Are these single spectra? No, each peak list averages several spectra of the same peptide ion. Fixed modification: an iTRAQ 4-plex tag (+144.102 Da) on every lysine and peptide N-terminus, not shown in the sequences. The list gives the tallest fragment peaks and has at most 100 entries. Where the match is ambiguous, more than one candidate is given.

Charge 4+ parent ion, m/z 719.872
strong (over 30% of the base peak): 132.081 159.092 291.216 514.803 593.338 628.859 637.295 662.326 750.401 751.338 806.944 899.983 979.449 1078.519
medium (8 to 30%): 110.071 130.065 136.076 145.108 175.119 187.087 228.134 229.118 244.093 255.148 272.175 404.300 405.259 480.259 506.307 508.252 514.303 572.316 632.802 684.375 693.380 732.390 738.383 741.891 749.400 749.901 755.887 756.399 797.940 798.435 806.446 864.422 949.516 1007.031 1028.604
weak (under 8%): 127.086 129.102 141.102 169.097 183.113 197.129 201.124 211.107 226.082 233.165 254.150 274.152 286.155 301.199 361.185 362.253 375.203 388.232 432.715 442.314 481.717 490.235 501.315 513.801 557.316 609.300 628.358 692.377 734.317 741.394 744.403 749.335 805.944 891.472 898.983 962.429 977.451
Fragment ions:
- Imm-Y, 136.076
- cleaved tag, 145.108
- Imm-W, 159.092
- int LD-CO, 201.124
- int EN-H2O, 226.082
- int NL, 228.134
- int LD, 229.118
- int EN, 244.093
- b1, 274.152
- int VW, 286.155
- y1, 291.216
- b2, 361.185
- y2-NH3, 388.232
- y2, 405.259
- a3, 480.259
- int IDK, 501.315
- y3, 506.307
- b3, 508.252
- y6²⁺, 514.803
- y7²⁺, 572.316
- y4, 593.338
- a4, 609.300
- y8²⁺, 628.859
- b4, 637.295
- y9-H2O²⁺, 684.375
- y9²⁺, 693.380
- b5-NH3, 734.317
- y10-H2O²⁺, 741.394
- y10-NH3²⁺, 741.891
- y10²⁺, 750.401
- b5, 751.338
- y5, 756.399
- y11-H2O²⁺, 797.940
- y11-NH3²⁺, 798.435
- y11²⁺, 806.944
- b6, 864.422
- y12-NH3²⁺, 891.472
- y12²⁺, 899.983
- y13²⁺, 949.516
- b7-NH3, 962.429
- b7, 979.449
- y14²⁺, 1007.031
- y6, 1028.604
- b8, 1078.519
Match: ESFENLDVWINEIDKYSTNK
Estimated probability: 99%
Lower-ranked matches: -
Calculated mass: 2875.4605 Da; Intensity explained: 72%; Bonds covered: 19 of 19; Order not shown by the fragments: none

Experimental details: Derived from Plasmodium falciparum. Fragmentation type: HCD.